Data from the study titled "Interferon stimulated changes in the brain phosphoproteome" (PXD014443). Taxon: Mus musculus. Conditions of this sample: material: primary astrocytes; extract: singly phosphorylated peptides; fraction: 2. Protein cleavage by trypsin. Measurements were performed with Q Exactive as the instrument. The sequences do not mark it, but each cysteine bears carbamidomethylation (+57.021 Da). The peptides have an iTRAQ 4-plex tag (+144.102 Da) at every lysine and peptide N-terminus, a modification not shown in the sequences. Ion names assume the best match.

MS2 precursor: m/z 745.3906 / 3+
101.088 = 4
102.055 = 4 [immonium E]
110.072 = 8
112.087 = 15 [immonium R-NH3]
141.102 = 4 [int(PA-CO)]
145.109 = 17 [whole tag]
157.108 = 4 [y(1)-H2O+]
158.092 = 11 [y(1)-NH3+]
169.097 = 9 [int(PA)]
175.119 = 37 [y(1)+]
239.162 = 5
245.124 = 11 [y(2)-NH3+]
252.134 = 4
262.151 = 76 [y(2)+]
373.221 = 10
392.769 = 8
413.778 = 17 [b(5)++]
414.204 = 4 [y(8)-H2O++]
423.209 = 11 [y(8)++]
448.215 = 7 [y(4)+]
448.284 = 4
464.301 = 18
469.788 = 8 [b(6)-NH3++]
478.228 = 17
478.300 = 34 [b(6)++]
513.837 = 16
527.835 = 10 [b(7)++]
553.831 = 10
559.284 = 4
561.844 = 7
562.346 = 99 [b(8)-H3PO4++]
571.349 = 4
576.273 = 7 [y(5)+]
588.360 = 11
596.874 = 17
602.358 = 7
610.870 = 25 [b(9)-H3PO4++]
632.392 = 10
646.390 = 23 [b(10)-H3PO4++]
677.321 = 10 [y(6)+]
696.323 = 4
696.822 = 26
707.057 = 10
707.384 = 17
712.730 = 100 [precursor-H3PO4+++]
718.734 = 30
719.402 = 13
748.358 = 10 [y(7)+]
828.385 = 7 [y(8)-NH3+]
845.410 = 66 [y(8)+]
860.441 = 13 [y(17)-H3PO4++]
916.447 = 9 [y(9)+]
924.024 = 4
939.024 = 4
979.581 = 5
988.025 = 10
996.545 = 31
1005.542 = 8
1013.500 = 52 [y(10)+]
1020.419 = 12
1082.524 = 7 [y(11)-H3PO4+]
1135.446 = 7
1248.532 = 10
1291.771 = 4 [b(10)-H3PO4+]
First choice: KGPVREVS(ph)PAPATQGESR, secure
PTMs: phosphorylation on S8 | Molecular formula: C86[13C]6H157N28[15N]2O32P | Calculated mass: 2233.1460 Da | Precursor mass error: +1.8 ppm | Share of listed intensity explained: 67% | Protein: PHD and RING finger domain-containing protein 1 (Phrf1, A6H619) | Residues: 1194-1211